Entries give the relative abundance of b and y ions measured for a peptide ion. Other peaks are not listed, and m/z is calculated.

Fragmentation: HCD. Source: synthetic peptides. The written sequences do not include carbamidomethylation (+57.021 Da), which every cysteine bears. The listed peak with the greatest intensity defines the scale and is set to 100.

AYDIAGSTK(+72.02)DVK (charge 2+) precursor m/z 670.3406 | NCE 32
147.113 -> I=10 = y1
235.108 -> I=36 = b2
246.181 -> I=7 = y2
350.135 -> I=100 = b3
361.208 -> I=7 = y3
375.206 -> I=1 = y6(2+)
403.716 -> I=1 = y7(2+)
463.219 -> I=6 = b4
534.256 -> I=1 = b5
561.324 -> I=7 = y4
591.277 -> I=1 = b6
662.372 -> I=7 = y5
749.404 -> I=12 = y6
806.425 -> I=75 = y7
877.463 -> I=80 = y8
979.473 -> I=1 = b9
990.547 -> I=18 = y9
1105.573 -> I=29 = y10
1268.637 -> I=1 = y11

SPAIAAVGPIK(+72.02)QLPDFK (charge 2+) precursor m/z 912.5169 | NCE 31
147.113 -> I=12 = y1
185.092 -> I=32 = b2
256.129 -> I=100 = b3
294.181 -> I=20 = y2
369.213 -> I=26 = b4
409.208 -> I=2 = y3
440.250 -> I=33 = b5
506.261 -> I=52 = y4
511.287 -> I=49 = b6
539.319 -> I=4 = b11(2+)
603.348 -> I=1 = b12(2+)
607.843 -> I=5 = y10(2+)
610.356 -> I=22 = b7
619.345 -> I=27 = y5
667.377 -> I=3 = b8
708.417 -> I=2 = b14(2+)
747.404 -> I=7 = y6
764.430 -> I=1 = b9
947.520 -> I=13 = y7
1060.604 -> I=1 = y8
1157.656 -> I=25 = y9
1205.689 -> I=1 = b12
1214.678 -> I=58 = y10
1313.746 -> I=18 = y11
1384.783 -> I=26 = y12
1455.821 -> I=21 = y13
1568.905 -> I=3 = y14
1639.942 -> I=2 = y15

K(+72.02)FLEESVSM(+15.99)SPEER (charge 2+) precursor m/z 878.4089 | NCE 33
175.119 -> I=34 = y1
304.162 -> I=24 = y2
348.192 -> I=100 = b2
461.276 -> I=88 = b3
530.257 -> I=43 = y4
590.318 -> I=19 = b4
617.289 -> I=41 = y5
719.361 -> I=7 = b5
764.324 -> I=13 = y6
851.356 -> I=73 = y7
950.425 -> I=27 = y8
1037.457 -> I=66 = y9
1166.499 -> I=65 = y10
1295.542 -> I=67 = y11
1408.626 -> I=67 = y12
1555.694 -> I=15 = y13

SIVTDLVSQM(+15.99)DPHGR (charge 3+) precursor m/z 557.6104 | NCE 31
175.119 -> I=23 = y1
201.123 -> I=100 = b2
232.140 -> I=24 = y2
233.630 -> I=3 = y4(2+)
300.192 -> I=19 = b3
364.661 -> I=2 = y6(2+)
369.199 -> I=8 = y3
401.239 -> I=21 = b4
428.690 -> I=4 = y7(2+)
466.252 -> I=53 = y4
472.206 -> I=58 = y8(2+)
516.266 -> I=6 = b5
521.740 -> I=19 = y9(2+)
578.282 -> I=7 = y10(2+)
581.279 -> I=13 = y5
629.350 -> I=2 = b6
635.796 -> I=6 = y11(2+)
686.320 -> I=10 = y12(2+)
728.314 -> I=11 = y6
728.419 -> I=2 = b7
735.854 -> I=6 = y13(2+)
792.396 -> I=5 = y14(2+)
856.373 -> I=7 = y7
943.405 -> I=56 = y8
1042.474 -> I=13 = y9
1155.557 -> I=1 = y10
1205.572 -> I=1 = b11
1270.584 -> I=3 = y11
1371.632 -> I=1 = y12

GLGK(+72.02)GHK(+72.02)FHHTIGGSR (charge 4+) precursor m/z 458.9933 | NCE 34
171.113 -> I=30 = b2
175.119 -> I=52 = y1
228.134 -> I=11 = b3
319.172 -> I=8 = y3
364.196 -> I=26 = y7(2+)
376.194 -> I=62 = y4
411.727 -> I=10 = b7(2+)
432.725 -> I=15 = y8(2+)
450.234 -> I=11 = y11(3+)
469.241 -> I=13 = y12(3+)
485.261 -> I=9 = b8(2+)
489.278 -> I=96 = y5
506.260 -> I=6 = y9(2+)
535.946 -> I=11 = y13(3+)
554.953 -> I=66 = y14(3+)
590.326 -> I=100 = y6
592.648 -> I=5 = y15(3+)
606.318 -> I=41 = y10(2+)
622.320 -> I=9 = b10(2+)
674.847 -> I=20 = y11(2+)
703.358 -> I=56 = y12(2+)
727.385 -> I=52 = y7
786.408 -> I=10 = b14(2+)
803.416 -> I=9 = y13(2+)
822.447 -> I=6 = b7
864.443 -> I=28 = y8
1011.512 -> I=19 = y9
1211.628 -> I=8 = y10

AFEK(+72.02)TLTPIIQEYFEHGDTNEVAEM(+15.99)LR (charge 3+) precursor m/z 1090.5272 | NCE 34
175.119 -> I=76 = y1
219.113 -> I=61 = b2
288.203 -> I=8 = y2
348.155 -> I=16 = b3
435.238 -> I=8 = y3
548.271 -> I=23 = b4
635.318 -> I=20 = y5
649.319 -> I=20 = b5
694.317 -> I=7 = y12(2+)
734.387 -> I=9 = y6
977.472 -> I=9 = y8
978.426 -> I=10 = y16(2+)
1042.455 -> I=14 = y17(2+)
1078.520 -> I=25 = y9
1098.997 -> I=11 = y18(2+)
1193.547 -> I=12 = y10
1204.065 -> I=100 = y20(2+)
1204.076 -> I=100 = b20(2+)
1250.568 -> I=78 = y11
1254.589 -> I=45 = y21(2+)
1361.655 -> I=9 = y23(2+)
1387.627 -> I=31 = y12
1516.670 -> I=17 = y13
1599.769 -> I=25 = y26(2+)
1663.738 -> I=21 = y14
1826.801 -> I=11 = y15

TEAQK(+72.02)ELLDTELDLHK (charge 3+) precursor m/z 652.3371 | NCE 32
147.113 -> I=58 = y1
231.098 -> I=92 = b2
284.172 -> I=54 = y2
302.135 -> I=35 = b3
313.187 -> I=100 = y5(2+)
315.658 -> I=4 = b5(2+)
397.256 -> I=52 = y3
430.193 -> I=10 = b4
436.722 -> I=5 = b7(2+)
485.746 -> I=7 = y8(2+)
512.283 -> I=25 = y4
542.288 -> I=23 = y9(2+)
598.830 -> I=3 = y10(2+)
625.367 -> I=22 = y5
630.309 -> I=13 = b5
754.409 -> I=32 = y6
759.352 -> I=42 = b6
763.409 -> I=16 = y12(2+)
827.438 -> I=18 = y13(2+)
855.457 -> I=52 = y7
862.957 -> I=17 = y14(2+)
872.436 -> I=20 = b7
970.484 -> I=47 = y8
985.520 -> I=7 = b8
1083.568 -> I=27 = y9
1100.547 -> I=2 = b9
1196.652 -> I=11 = y10
1525.811 -> I=5 = y12